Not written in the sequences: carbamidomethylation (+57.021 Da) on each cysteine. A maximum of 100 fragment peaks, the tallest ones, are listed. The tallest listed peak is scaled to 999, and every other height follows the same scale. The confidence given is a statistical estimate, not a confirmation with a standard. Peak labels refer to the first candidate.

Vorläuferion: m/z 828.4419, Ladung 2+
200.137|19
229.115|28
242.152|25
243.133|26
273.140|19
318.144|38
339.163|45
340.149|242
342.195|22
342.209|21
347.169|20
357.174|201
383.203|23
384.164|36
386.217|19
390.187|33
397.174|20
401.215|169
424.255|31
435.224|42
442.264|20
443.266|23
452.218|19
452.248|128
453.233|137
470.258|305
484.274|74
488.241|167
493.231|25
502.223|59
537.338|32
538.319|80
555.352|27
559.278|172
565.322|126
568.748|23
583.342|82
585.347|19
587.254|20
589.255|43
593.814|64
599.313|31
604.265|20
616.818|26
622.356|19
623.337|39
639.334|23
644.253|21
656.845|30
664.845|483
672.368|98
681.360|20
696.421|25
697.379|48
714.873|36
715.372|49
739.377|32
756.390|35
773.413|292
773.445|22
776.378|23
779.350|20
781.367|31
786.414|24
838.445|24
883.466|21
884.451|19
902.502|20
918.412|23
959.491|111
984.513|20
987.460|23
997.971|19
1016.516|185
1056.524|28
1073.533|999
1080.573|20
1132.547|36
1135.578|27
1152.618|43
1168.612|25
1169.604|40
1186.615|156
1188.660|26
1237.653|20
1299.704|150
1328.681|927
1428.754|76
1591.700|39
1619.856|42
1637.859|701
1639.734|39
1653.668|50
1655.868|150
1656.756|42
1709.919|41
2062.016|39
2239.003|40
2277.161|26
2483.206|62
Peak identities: 401.22 [y3 +PER]; 488.24 [y4 +S]; 559.28 [y5 +A]; 672.37 [y6 +L]; 773.41 [y7 +T]; 959.49 [y8 +W]; 1016.52 [y9 +G]; 1073.53 [y10 +G]; 1186.62 [y11 +L]; 593.81 [y11++]; 1299.70 [y12 +L]; 1428.75 [y13 +E]; 714.87 [y13++]; 357.17 [b3 +QVE]; 470.26 [b4 +L]; 583.34 [b5 +L]; 697.38 [b7 +GG]; 883.47 [b8 +W]; 984.51 [b9 +T]; 383.20 [y3-H2O]; 756.39 [y7-NH3]; 1056.52 [y10-NH3]; 1168.61 [y11-H2O]; 1169.60 [y11-NH3]; 339.16 [b3-H2O]; 340.15 [b3-NH3]; 452.25 [b4-H2O]; 453.23 [b4-NH3]; 622.36 [b6-H2O]; 623.34 [b6-NH3]; 1080.57 [b10-NH3]; 1237.65 [b12-H2O]; 200.14 [a2]; 442.26 [a4]; 555.35 [a5]; 1655.87 [prec]; 229.12 [VE internal]; 243.13 [EL internal]; 715.37 [y13++ iso1]
Potential peptides:
1. QVELLGGWTLASPER, 99%
Elemental formula: C74H118N20O23; Calculated mass: 1654.8679 Da; Error: +0.8 ppm; Share of listed intensity explained: 53%; Cleavages seen: 11 of 14; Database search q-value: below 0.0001; Protein: L-cystatin-like (LOC113054032, A0A6P6KS32); Protein positions: 33-47; Order not shown by the fragments: Q1-V2, P13-R15

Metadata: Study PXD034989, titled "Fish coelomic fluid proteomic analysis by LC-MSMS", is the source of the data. enzyme=trypsin. Source instrument: timsTOF Pro.